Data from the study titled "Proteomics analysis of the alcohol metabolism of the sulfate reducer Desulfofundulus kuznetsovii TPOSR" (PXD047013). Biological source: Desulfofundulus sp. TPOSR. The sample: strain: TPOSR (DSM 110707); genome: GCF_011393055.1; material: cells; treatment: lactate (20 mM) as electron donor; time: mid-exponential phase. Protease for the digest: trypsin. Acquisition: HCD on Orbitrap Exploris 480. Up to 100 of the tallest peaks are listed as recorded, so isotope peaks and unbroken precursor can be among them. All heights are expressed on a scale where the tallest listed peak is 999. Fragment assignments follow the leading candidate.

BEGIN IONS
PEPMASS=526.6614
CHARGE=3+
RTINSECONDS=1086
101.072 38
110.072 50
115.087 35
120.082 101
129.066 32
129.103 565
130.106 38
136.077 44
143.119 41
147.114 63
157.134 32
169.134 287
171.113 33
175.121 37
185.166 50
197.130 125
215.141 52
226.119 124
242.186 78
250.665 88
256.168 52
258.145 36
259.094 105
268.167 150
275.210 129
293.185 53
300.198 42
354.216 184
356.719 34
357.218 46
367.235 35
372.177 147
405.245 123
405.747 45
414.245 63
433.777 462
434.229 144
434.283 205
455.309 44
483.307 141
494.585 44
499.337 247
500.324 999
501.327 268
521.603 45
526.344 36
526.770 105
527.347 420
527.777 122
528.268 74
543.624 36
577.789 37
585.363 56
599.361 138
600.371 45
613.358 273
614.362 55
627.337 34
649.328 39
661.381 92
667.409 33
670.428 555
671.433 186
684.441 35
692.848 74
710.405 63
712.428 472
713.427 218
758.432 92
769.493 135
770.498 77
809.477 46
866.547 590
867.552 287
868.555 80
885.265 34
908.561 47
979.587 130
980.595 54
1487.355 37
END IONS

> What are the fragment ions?
- y1, 147.114
- y2, 275.210
- y4, 500.324
- y4^2, 250.665
- y5^2, 300.198
- y6, 670.428
- y7, 769.493
- y8, 866.547
- y8^2, 433.777
- y9^2, 483.307
- b2, 242.186
- b5, 613.358
- b6, 712.428
- b6^2, 356.719
- b7, 809.477
- b7^2, 405.245
- b8, 908.561
- b9, 979.587
- y1-18, 129.103
- a5, 585.363
- internal VA-28, 143.119
- internal VP-28, 169.134
- internal VA, 171.113
- internal VP, 197.130
- internal PQ, 226.119
- internal KE, 258.145
- internal EE, 259.094
- internal PVA, 268.167
- internal PQK, 354.216
- internal VPVA, 367.235
- internal EEI, 372.177
- imm(Q), 101.072
- y1-18 iso1, 130.106
- b7^2 iso1, 405.747
- y8^2 iso1, 434.283
- y4 iso1, 501.327
- b5 iso1, 614.362
- y6 iso1, 671.433
- b6 iso1, 713.427
- y7 iso1, 770.498
- y8 iso1, 867.552
- y8 iso2, 868.555
- b9 iso1, 980.595

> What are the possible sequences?
LKEEIVPVAVPQKK (very strong, 99%)

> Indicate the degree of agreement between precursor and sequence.
Theoretical m/z = 526.6590, thus error = +4.5 ppm.

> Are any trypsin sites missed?
2 missed, following K2 and K13.